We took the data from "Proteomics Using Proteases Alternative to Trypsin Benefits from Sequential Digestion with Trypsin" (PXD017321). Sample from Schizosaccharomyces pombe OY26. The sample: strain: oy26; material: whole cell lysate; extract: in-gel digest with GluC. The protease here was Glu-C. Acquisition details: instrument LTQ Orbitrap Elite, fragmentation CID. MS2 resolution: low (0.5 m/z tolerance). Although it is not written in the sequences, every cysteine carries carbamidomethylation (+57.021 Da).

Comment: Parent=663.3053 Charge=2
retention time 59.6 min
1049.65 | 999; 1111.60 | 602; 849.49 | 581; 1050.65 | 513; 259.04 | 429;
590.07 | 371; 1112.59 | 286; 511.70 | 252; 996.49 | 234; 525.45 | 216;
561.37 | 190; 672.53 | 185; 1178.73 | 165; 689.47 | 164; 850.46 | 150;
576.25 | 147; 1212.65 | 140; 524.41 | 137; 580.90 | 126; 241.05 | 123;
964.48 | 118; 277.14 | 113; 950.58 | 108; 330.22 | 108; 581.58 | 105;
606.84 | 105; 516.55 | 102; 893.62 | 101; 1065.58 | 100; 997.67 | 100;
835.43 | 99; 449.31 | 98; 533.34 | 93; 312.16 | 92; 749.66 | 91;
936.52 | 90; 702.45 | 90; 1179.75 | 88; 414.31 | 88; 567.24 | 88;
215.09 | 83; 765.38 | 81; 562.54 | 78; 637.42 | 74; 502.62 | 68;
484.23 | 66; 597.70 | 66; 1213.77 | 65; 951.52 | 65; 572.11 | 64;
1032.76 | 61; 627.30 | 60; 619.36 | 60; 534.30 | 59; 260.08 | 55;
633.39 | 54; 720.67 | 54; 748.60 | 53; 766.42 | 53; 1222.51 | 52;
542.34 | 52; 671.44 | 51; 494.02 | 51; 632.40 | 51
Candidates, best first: {"ITDFCQKGVEE": "99%"}
Modifications: only the fixed ones
Precursor error: -0.7 ppm
Intensity explained: 63%
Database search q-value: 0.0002
Source protein: Protein transport protein sec31 (sec31, O13637)
Location: 434-444
Neutral mass: 1324.596 Da
Residues the ladder does not order: none
Fragment ions: 277.14 y2+ | 330.22 b3+ | 449.31 a4+ | 525.45 b9++ | 561.37 y5+ | 562.54 y5+ iso1 | 590.07 b10++ | 606.84 y10++ | 619.36 b5-H2O+ | 637.42 b5+ | 671.44 y6-H2O+ | 689.47 y6+ | 765.38 b6+ | 766.42 b6+ iso1 | 849.49 y7+ | 850.46 y7+ iso1 | 893.62 b7+ | 950.58 b8+ | 951.52 b8+ iso1 | 996.49 y8+ | 997.67 y8+ iso1 | 1049.65 b9+ | 1050.65 b9+ iso1 | 1111.60 y9+ | 1112.59 y9+ iso1 | 1178.73 b10+ | 1179.75 b10+ iso1 | 1212.65 y10+ | 1213.77 y10+ iso1